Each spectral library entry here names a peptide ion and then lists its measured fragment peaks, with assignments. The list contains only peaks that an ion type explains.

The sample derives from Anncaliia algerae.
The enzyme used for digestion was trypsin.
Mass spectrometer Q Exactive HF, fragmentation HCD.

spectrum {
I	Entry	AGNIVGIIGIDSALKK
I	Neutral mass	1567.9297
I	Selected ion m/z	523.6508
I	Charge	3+
mass/charge  INTENSITY (%)  ion
101.071  13  a2
129.066  36  b2
129.102  37  y1-H2O
143.118  42  int. GI-CO
147.113  18  y1
171.113  21  int. GI
172.071  17  int. GN
185.165  14  int. IV-CO
200.140  38  int. NI-CO
213.160  11  int. IV
228.135  25  int. NI
242.186  11  int. LK
243.109  74  b3
270.181  45  int. IVG
275.209  17  y2
285.156  19  int. GNI
328.197  30  a4
356.189  15  b4
388.292  9  y3
416.252  9  y8++
472.792  30  y9++
546.360  21  y5
557.845  17  y11++
607.382  14  y12++
661.386  37  y6
774.470  17  y7
831.492  100  y8
944.576  52  y9
1114.688  27  y11
}
Certainty: 99%